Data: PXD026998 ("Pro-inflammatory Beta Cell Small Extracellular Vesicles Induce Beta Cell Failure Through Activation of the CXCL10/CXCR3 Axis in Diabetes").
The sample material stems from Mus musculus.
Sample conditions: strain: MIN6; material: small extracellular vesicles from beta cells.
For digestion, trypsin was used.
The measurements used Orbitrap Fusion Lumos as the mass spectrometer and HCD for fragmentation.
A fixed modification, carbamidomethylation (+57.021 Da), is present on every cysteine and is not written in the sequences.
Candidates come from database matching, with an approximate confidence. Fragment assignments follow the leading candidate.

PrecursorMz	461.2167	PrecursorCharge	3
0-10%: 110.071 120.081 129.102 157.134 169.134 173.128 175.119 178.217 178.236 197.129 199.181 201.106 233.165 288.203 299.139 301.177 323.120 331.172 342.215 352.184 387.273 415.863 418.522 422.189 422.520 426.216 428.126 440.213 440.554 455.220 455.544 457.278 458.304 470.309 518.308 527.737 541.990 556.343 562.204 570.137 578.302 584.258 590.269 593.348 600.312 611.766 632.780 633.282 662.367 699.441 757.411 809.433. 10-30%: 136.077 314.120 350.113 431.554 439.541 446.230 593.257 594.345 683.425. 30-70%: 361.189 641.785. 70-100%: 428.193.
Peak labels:
- a2, 169.134
- y1, 175.119
- b2, 197.129
- y2, 288.203
- y6(2+), 342.215
- y3, 387.273
- y11(3+), 428.193
- p-NH3(3+), 455.544
- y4, 458.304
- y9(2+), 527.737
- y10-H2O(2+), 584.258
- y10(2+), 593.257
- y11-H2O(2+), 632.780
- y11-H2O(2+) M+1, 633.282
- y11(2+), 641.785
- y6, 683.425
Assignment: VPMMSDPQAVLR with a calcium ion in place of two protons (+37.947 Da) (unlocalised) (90%)
Source protein: Pigment epithelium-derived factor (SERPINF1, Q95121); Observed mass: 1380.628 Da